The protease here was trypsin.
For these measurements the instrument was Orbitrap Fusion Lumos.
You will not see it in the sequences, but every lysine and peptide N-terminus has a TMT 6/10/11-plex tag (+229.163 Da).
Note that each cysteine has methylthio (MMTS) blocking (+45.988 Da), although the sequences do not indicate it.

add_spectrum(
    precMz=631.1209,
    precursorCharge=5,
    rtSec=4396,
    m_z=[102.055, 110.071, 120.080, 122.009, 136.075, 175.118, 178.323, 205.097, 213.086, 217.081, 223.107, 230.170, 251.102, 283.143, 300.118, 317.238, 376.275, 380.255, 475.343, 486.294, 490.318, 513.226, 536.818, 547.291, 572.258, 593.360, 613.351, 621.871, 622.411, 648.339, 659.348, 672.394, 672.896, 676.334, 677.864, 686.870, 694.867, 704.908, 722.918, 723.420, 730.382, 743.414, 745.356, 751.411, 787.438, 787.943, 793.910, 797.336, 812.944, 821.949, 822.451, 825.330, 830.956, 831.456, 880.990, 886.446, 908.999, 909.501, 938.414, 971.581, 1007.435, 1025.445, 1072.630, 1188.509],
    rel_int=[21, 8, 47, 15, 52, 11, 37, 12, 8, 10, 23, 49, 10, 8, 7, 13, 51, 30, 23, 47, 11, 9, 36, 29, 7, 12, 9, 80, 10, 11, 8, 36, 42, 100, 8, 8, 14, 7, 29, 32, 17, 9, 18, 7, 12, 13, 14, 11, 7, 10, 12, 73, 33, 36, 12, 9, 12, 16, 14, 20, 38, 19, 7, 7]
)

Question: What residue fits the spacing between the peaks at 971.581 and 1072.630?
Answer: Taking the difference yields 101.049, in agreement with threonine (T), residue mass 101.048.

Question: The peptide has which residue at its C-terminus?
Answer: Arginine, i.e. R.

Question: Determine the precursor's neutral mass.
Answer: 3150.568 Da [(m/z − 1.00728) × 5].

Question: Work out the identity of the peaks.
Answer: 102.06 is imm(E); 120.08 is imm(F); 136.08 is imm(Y); 175.12 is y1; 205.10 is internal FG; 213.09 is internal PD; 217.08 is internal SE; 223.11 is internal SY-28; 230.17 is intact tag; 251.10 is internal SY; 380.26 is y4^2; 486.29 is y6^2; 536.82 is y7^2; 547.29 is b3; 593.36 is y8^2; 621.87 is y9^2; 648.34 is a4; 672.39 is y10^2; 672.90 is y10^2 13C; 676.33 is b4; 722.92 is y11^2; 723.42 is y11^2 13C; 787.44 is y12^2; 787.94 is y12^2 13C; 797.34 is a5; 821.95 is y13-18^2; 822.45 is y13-18^2 13C; 825.33 is b5; 830.96 is y13^2; 831.46 is y13^2 13C; 909.00 is y15^2; 909.50 is y15^2 13C; 938.41 is b6; 971.58 is y6; 1007.44 is b7-18; 1025.45 is b7; 1072.63 is y7; 1188.51 is b8

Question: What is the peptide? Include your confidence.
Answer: STEECLSYFGVSETTGLTPDQVKR - near certain, 99%

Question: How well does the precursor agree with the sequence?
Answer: We calculate m/z 631.1197, so the error is +2.0 ppm.

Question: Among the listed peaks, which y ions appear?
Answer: y1, y4, y6, y7, y8, y9, y10, y11, y12, y13 and y15.

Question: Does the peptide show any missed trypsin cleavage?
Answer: The count is 1, after K23.